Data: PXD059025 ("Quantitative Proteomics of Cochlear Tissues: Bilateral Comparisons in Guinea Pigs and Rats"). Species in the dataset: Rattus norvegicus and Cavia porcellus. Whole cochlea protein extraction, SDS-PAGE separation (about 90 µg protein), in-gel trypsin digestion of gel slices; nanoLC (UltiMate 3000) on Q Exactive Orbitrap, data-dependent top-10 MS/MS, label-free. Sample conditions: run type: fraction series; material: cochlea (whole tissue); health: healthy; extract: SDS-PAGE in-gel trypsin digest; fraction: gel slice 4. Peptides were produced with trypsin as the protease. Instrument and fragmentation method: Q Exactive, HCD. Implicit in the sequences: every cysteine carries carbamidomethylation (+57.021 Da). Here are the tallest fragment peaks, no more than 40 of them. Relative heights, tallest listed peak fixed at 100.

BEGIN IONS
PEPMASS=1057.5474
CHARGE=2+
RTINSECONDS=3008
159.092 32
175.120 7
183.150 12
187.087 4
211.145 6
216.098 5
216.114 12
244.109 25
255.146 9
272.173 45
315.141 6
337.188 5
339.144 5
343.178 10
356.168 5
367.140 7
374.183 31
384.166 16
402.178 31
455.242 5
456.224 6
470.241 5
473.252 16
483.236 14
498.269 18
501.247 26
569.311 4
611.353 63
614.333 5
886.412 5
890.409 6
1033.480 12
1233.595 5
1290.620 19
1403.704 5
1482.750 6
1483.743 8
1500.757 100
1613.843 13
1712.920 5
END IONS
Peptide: SAGWVIPIGSIFCDLPEPR [firm, 99%]
PTMs: only the fixed ones; Chemical formula: C97H148N24O27S; Calculated monoisotopic mass: 2113.0666 Da; Mass error: +6.4 ppm; Share of listed intensity explained: 90%; Source protein: Transferrin-like domain-containing protein (Tf, H0UWJ0); Residues: 144-162; Organism: Cavia porcellus; Observed mass: 2113.080 Da; Order not shown by the fragments: S1-G3, S10-I11, C13-D14, P16-E17
Ions assigned: 175.120: y1, 272.173: y2, 498.269: y4, 611.353: y5, 886.412: y7, 1033.480: y8, 1233.595: y10, 1290.620: y11, 1403.704: y12, 1500.757: y13, 1613.843: y14, 1712.920: y15, 216.098: b3, 402.178: b4, 501.247: b5, 614.333: b6, 255.146: y2-NH3, 1482.750: y13-H2O, 1483.743: y13-NH3, 384.166: b4-H2O, 483.236: b5-H2O, 374.183: a4, 473.252: a5, 183.150: IP-CO internal, 211.145: IP internal, 216.114: GW-CO internal, 244.109: GW internal, 343.178: GWV internal, 159.092: imm(W)